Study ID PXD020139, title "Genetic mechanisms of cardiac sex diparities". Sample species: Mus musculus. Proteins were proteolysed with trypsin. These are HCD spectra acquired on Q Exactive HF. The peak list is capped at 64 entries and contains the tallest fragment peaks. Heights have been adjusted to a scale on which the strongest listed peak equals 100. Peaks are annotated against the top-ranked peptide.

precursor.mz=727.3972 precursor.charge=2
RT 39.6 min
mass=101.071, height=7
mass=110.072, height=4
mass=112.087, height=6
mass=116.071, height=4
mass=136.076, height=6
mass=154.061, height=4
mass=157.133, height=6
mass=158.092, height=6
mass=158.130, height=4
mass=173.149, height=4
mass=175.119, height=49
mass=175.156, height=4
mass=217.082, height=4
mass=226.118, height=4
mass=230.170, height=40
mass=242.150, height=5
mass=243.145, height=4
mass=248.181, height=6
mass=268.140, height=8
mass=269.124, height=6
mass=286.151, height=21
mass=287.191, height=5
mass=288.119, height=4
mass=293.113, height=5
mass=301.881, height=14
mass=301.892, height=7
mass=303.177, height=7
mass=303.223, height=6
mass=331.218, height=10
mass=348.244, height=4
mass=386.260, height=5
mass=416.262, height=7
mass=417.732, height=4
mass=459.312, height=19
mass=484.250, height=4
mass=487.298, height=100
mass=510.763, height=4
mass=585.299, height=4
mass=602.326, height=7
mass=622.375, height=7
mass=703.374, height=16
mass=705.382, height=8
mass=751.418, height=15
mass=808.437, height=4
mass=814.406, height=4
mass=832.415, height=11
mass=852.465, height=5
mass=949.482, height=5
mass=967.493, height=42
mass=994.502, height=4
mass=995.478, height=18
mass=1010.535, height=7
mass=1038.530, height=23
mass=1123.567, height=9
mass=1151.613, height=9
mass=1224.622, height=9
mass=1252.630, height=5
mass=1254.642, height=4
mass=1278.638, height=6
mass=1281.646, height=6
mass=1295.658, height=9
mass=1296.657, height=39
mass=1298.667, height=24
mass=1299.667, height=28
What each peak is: y1+ +R 175.119, y2+ +Q 303.177, y3+ +I 416.262, y4+ +A 487.298, y5+ +D 602.326, y6+ +T 703.374, y7+ +E 832.415, y8+ +Y 995.478, b2+ +TK(+229.16) 459.312, b3+ +Y 622.375, b4+ +E 751.418, b5+ +T 852.465, b6+ +D 967.493, b6++ 484.250, b7+ +A 1038.530, b8+ +I 1151.613, y1-NH3+ 158.092, y2-NH3+ 286.151, y5-NH3+ 585.299, y7-H2O+ 814.406, b5-H2O++ 417.732, b6-H2O+ 949.482, b7-H2O++ 510.763, a7+ 1010.535, int. TD 217.082, int. IQ 242.150, int. TDA 288.119, int. YE 293.113, Q immonium 101.071, R-NH3 immonium 112.087, Y immonium 136.076, tag ion 230.170
Likeliest peptide: TK(+229.16)YETDAIQR, probability 99%
Modifications: a TMT 6/10/11-plex tag on K2
Formula: C60[13C]4H105N16[15N]O21
Precursor mass error: +1.6 ppm
Explained intensity: 64%
Bond coverage: 8 of 9
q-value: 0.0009
Order not fixed by the main ion series: T1-K2